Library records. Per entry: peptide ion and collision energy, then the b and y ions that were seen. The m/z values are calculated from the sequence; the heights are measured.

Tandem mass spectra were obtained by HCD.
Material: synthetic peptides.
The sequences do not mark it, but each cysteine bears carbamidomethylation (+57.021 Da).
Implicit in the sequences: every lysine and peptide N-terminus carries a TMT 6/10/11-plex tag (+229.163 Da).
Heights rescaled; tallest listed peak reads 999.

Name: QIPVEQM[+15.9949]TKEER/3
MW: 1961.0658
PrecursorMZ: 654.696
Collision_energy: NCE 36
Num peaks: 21
175.119 470 y1
304.162 519 y2
358.229 719 b1
395.735 170 y4 2+
433.204 30 y3
446.258 90 y5 2+
471.313 999 b2
568.366 20 b3
583.805 90 y7 2+
667.434 260 b4
746.387 240 y10 2+
765.442 30 b9 2+
790.462 20 y4
796.477 340 b5
802.929 80 y11 2+
829.963 100 b10 2+
891.510 60 y5
894.484 110 b11 2+
924.535 90 b6
1071.571 20 b7
1491.767 30 y10

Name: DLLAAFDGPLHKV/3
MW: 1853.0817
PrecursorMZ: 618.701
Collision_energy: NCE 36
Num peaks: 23
118.086 20 y1
306.705 679 y3 2+
345.197 190 b1
363.247 50 y4 2+
411.774 200 y5 2+
440.284 799 y6 2+
458.281 290 b2
475.344 999 y2
497.798 110 y7 2+
571.365 470 b3
606.851 40 y9 2+
612.403 849 y3
642.402 689 b4
690.380 40 b11 2+
713.440 739 b5
725.487 190 y4
822.540 110 y5
860.508 100 b6
879.561 150 y6
975.535 430 b7
994.588 80 y7
1032.556 360 b8
1242.693 50 b10

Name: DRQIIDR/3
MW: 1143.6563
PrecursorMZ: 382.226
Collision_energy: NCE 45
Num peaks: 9
175.119 999 y1
251.153 150 b2 2+
290.146 140 y2
315.182 90 b3 2+
345.197 190 b1
403.230 170 y3
501.298 120 b2
516.314 80 y4
644.373 20 y5

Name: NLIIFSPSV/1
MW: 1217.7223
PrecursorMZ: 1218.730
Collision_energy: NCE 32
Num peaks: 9
302.171 70 y3
344.213 220 b1
389.203 20 y4
457.297 639 b2
570.381 999 b3
683.465 709 b4
830.534 400 b5
917.566 290 b6
1101.651 10 b8

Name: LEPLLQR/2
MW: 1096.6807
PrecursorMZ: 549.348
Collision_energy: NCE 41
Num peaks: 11
175.119 859 y1
303.178 100 y2
343.254 400 b1
416.262 70 y3
472.297 999 b2
529.346 30 y4
569.350 380 b3
626.398 939 y5
682.434 779 b4
755.441 190 y6
795.518 230 b5

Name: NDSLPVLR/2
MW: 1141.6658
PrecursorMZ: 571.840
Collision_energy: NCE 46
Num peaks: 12
175.119 979 y1
288.203 100 y2
344.213 160 b1
459.240 719 b2
484.324 240 y4
546.272 999 b3
597.408 60 y5
659.356 839 b4
684.440 370 y6
756.409 110 b5
799.467 40 y7
855.477 60 b6

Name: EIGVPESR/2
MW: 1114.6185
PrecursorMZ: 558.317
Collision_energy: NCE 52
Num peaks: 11
175.119 759 y1
262.151 999 y2
359.213 799 b1
391.194 10 y3
472.297 250 b2
488.246 130 y4
529.318 779 b3
587.315 10 y5
628.387 150 b4
644.336 40 y6
757.420 50 y7

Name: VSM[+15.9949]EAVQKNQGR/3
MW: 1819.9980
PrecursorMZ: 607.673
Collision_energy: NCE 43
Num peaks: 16
175.119 999 y1
232.140 200 y2
329.239 559 b1
360.199 170 y3
416.271 470 b2
474.242 230 y4
480.283 100 y6 2+
529.817 60 y7 2+
563.306 130 b3
565.336 320 y8 2+
629.857 110 y9 2+
692.349 130 b4
831.500 90 y5
959.558 170 y6
1129.664 120 y8
1258.707 60 y9

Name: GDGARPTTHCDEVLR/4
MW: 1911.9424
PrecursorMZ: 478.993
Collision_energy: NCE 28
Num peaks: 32
175.119 160 y1
288.203 150 y2
343.693 150 b5 2+
374.867 190 b9 3+
387.271 220 y3
396.189 390 y6 2+
402.219 450 b2
409.864 30 y10 3+
428.210 220 b10 3+
442.743 40 b7 2+
459.240 70 b3
464.719 180 y7 2+
466.552 679 b11 3+
493.267 849 b8 2+
504.584 709 y13 3+
509.567 380 b12 3+
515.243 30 y8 2+
516.314 410 y4
530.277 50 b4
542.589 130 b13 3+
542.927 60 y14 3+
561.796 999 b9 2+
565.767 20 y9 2+
580.284 20 b14 3+
614.293 140 y10 2+
631.341 539 y5
699.325 20 b11 2+
763.846 50 b12 2+
791.372 500 y6
813.381 20 b13 2+
813.886 30 y14 2+
928.431 10 y7

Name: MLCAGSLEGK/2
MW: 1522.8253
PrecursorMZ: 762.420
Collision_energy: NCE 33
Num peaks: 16
361.211 999 b1
376.276 240 y1
433.297 909 y2
474.295 619 b2
562.340 370 y3
634.325 460 b3
675.424 190 y4
705.363 310 b4
819.477 440 y6
849.416 240 b6
890.514 300 y7
962.500 120 b7
1050.545 380 y8
1091.543 260 b8
1148.564 50 b9
1163.629 330 y9

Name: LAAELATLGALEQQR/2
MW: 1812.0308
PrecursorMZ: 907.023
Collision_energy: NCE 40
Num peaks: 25
175.119 500 y1
303.178 110 y2
343.254 919 b1
414.291 749 b2
431.236 370 y3
485.328 500 b3
560.279 80 y4
614.371 999 b4
673.363 80 y5
727.455 470 b5
744.400 90 y6
798.492 440 b6
801.421 230 y7
899.540 290 b7
914.505 140 y8
1012.624 60 b8
1015.553 190 y9
1069.646 160 b9
1086.590 270 y10
1140.683 90 b10
1199.674 280 y11
1253.767 20 b11
1328.717 130 y12
1399.754 190 y13
1470.791 300 y14

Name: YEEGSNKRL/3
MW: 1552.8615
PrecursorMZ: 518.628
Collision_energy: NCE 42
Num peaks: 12
132.102 90 y1
288.203 80 y2
393.234 450 b1
452.282 519 y6 2+
516.804 330 y7 2+
522.276 999 b2
581.325 310 y8 2+
633.840 500 b7 2+
651.319 450 b3
708.340 390 b4
795.372 280 b5
909.415 120 b6

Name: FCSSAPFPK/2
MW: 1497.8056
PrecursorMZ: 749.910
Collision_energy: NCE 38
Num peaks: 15
376.276 120 y1
377.239 200 b1
473.328 999 y2
537.269 120 b2
620.397 40 y3
624.301 90 b3
711.333 230 b4
717.450 240 y4
782.370 260 b5
788.487 40 y5
875.519 20 y6
879.423 20 b6
962.551 20 y7
1026.492 70 b7
1122.582 20 y8